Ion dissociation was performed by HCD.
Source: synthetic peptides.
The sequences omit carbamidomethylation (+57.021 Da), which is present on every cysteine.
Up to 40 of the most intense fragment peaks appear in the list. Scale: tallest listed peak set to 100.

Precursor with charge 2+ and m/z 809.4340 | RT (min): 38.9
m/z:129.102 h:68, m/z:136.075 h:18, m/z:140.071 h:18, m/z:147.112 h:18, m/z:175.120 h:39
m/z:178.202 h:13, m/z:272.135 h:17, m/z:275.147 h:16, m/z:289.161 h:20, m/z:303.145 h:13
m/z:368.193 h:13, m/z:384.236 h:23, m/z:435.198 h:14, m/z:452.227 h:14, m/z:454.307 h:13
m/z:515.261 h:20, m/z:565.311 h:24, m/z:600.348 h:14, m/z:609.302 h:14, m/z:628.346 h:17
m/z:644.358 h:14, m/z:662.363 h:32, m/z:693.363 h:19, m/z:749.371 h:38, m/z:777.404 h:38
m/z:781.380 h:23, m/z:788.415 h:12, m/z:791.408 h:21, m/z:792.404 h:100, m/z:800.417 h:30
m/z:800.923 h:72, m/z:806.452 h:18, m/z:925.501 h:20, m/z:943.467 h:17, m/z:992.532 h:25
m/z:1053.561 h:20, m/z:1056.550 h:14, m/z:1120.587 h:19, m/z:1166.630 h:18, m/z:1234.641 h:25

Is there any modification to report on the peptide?
Negative.

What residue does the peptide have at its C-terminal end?
R, arginine.

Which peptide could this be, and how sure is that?
GGLRNQWLQLYGGR
Posterior probability: 99%

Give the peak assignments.
imm(Y)	136.075
y1	175.120
y3-NH3	272.135
y3	289.161
b4	384.236
y4-NH3	435.198
y4	452.227
y5	565.311
b6-NH3	609.302
y6	693.363
p-NH3^2+	800.923
y7	806.452
b8	925.501
y8	992.532
b9	1053.561
y9	1120.587
b10	1166.630
y10	1234.641